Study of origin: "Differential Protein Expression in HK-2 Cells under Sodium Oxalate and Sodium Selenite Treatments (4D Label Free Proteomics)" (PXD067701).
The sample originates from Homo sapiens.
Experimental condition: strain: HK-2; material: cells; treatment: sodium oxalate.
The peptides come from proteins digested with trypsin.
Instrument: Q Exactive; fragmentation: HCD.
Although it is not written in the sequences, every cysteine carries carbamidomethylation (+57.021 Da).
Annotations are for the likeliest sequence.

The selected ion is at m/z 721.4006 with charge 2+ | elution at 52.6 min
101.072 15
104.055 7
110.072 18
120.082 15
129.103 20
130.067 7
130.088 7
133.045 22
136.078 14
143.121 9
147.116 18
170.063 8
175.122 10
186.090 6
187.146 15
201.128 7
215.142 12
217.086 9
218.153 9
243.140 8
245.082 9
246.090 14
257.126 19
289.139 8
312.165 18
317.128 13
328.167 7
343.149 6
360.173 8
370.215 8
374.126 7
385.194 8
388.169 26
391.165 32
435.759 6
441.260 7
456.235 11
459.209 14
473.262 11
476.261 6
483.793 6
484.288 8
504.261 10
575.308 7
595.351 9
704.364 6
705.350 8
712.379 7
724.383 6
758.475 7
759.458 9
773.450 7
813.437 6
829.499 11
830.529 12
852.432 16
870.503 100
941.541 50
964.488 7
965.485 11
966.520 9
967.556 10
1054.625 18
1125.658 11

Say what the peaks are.
y1 +K at 147.116; y7 at 773.450; y8 +P at 870.503; y8^2 at 435.759; y9 +A at 941.541; y10 +I at 1054.625; y11 +A at 1125.658; b3 +MGG at 246.090; b4 +A at 317.128; b5 +A at 388.169; y1-H2O at 129.103; y1-NH3 at 130.088; a5 at 360.173; GGA internal at 186.090; GGAA internal at 257.126; PPTSLV internal at 595.351; immonium M at 104.055

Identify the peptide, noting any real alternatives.
#1 MGGAAIAPPTSLVEK (0.99)